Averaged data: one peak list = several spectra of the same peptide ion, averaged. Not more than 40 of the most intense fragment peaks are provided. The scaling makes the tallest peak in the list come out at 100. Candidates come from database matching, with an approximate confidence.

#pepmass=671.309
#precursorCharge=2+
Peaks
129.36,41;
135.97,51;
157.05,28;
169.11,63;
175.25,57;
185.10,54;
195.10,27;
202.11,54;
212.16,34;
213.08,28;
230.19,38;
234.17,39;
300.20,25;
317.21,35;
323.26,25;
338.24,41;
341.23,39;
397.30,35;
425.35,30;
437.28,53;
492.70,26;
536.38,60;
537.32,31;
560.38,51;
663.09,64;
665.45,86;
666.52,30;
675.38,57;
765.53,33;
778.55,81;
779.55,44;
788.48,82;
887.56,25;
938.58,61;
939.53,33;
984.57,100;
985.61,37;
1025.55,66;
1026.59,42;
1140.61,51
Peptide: SNDSC(+57.02)LEVVYR
Match confidence: confident
PTMs: carbamidomethylation on C5
Monoisotopic mass: 1340.6031 Da
Backbone bonds with an ion: 9 of 10
Residues the ladder does not order: S1-N2
Fragment matches: 175.25: y1 | 338.24: y2 | 437.28: y3 | 536.38: y4 | 665.45: y5 | 778.55: y6 | 938.58: y7 | 1025.55: y8 | 1140.61: y9 | 202.11: b2 | 317.21: b3 | 157.05: y1-H2O | 185.10: b2-NH3 | 300.20: b3-NH3 | 887.56: b8-H2O | 666.52: y5 13C | 779.55: y6 13C | 939.53: y7 13C | 1026.59: y8 13C

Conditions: Sample from Zea mays. Tandem mass spectra were obtained by HCD. The fragment scans are low resolution (about ±0.5 m/z).